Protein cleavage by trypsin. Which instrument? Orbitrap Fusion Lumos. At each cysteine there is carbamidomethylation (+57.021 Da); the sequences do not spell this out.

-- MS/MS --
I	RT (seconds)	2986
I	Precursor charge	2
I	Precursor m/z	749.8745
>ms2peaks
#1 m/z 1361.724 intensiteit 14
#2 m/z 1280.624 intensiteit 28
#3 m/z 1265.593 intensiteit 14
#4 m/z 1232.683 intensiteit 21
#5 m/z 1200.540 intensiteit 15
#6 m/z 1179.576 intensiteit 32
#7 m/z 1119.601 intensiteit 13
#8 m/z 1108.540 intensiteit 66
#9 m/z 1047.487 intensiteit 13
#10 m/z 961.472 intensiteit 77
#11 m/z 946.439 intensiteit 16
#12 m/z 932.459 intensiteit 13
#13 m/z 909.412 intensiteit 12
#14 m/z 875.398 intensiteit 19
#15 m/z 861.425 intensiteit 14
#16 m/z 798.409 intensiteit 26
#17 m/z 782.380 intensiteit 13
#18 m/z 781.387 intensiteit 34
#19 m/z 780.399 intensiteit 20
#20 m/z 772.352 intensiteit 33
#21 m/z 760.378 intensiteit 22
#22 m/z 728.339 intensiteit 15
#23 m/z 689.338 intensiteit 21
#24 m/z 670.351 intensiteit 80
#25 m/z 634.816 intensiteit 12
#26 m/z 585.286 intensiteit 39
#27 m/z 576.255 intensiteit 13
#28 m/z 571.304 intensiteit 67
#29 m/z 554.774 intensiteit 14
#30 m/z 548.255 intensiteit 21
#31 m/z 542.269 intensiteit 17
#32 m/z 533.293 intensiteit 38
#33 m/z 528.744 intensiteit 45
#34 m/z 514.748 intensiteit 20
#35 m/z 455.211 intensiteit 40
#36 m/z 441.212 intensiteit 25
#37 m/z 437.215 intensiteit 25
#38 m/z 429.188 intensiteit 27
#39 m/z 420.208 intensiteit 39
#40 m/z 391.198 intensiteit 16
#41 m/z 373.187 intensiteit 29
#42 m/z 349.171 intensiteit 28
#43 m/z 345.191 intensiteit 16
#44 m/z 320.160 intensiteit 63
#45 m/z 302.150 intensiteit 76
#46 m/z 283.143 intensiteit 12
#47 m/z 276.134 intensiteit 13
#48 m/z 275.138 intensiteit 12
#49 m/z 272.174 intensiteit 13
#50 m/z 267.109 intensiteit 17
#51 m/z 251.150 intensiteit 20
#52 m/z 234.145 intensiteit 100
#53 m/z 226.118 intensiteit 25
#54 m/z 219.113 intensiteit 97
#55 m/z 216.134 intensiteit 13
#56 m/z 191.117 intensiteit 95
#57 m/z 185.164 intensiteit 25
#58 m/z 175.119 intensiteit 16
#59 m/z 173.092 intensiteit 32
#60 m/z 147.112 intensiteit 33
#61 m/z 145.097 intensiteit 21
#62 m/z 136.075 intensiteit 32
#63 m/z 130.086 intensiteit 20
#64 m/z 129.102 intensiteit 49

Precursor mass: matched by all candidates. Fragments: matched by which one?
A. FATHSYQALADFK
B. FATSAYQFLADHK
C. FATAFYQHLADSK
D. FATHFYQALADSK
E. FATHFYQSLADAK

(C)

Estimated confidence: 0.99
Peak assignments:
y1-H2O: 129.10
y1-NH3: 130.09
imm. Y: 136.08
int(AT-CO): 145.10
y1: 147.11
int(AT): 173.09
a2: 191.12
y2-H2O: 216.13
b2: 219.11
y2: 234.15
int(HL): 251.15
b3-H2O: 302.15
b3: 320.16
y3: 349.17
b4-H2O: 373.19
b4: 391.20
y4: 420.21
int(YQH): 429.19
int(HLAD): 437.22
y5: 533.29
int(YQHL): 542.27
y9++: 554.77
int(FYQH): 576.26
y6: 670.35
y7-H2O: 780.40
y7-NH3: 781.39
y7: 798.41
y8: 961.47
y9: 1108.54
y10: 1179.58
b11: 1265.59
y11: 1280.62